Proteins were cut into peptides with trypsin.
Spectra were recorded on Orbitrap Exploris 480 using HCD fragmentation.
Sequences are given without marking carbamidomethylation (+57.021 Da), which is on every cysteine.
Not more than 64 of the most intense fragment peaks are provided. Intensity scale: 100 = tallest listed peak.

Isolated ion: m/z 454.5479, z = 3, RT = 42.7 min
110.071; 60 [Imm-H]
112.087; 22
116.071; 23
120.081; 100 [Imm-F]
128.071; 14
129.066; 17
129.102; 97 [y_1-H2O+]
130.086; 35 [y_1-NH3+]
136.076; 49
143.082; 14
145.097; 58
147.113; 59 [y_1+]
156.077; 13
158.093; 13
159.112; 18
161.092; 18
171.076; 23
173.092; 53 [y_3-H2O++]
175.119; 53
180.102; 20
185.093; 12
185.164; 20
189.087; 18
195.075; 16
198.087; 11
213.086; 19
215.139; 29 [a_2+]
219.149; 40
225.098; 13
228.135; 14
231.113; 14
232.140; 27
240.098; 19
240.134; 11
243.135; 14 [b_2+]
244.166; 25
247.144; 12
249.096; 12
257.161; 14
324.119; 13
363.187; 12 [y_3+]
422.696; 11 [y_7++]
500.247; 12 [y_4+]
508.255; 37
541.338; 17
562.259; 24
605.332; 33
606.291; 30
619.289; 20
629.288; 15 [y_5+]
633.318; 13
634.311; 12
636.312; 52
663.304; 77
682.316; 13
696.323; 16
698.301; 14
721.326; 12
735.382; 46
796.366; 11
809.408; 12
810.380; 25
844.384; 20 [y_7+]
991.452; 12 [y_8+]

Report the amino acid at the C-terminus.
Lysine, K.

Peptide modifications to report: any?
Negative.

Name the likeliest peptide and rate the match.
{"IEQFSQEHSEK": "99%"}